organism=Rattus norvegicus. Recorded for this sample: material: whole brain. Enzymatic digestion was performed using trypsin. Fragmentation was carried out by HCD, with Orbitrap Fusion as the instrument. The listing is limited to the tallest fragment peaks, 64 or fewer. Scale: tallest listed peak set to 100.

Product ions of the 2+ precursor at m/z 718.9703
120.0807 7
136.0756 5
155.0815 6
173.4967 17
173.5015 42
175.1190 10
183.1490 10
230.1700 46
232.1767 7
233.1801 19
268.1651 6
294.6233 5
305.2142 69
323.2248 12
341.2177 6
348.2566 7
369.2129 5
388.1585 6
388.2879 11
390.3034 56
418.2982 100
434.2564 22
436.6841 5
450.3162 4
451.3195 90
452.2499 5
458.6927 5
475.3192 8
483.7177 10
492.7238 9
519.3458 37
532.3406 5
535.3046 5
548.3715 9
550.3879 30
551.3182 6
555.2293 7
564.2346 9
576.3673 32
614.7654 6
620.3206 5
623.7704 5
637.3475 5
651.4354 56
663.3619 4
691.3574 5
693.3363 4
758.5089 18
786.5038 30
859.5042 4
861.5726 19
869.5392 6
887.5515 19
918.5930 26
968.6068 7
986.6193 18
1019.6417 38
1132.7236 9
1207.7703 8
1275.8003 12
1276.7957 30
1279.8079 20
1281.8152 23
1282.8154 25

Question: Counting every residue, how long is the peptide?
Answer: Residue count: 8.

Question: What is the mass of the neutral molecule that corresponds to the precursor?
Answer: 1435.926 Da, obtained as 2 × (m/z − 1.00728).

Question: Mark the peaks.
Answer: 451.3195 y(1), 550.3879 y(2), 651.4354 y(3), 861.5726 y(5), 918.5930 y(6), 1019.6417 y(7), 418.2982 b(1), 519.3458 b(2), 576.3673 b(3), 786.5038 b(5), 887.5515 b(6), 986.6193 b(7), 869.5392 b(6)-H2O, 968.6068 b(7)-H2O, 390.3034 a(1), 548.3715 a(3), 758.5089 a(5), 155.0815 internal-GP, 268.1651 internal-GPI, 369.2129 internal-TGPI, 305.2142 whole tag

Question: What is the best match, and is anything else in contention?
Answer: (+304.21)-ITGPITVK(+304.21), confident, 99%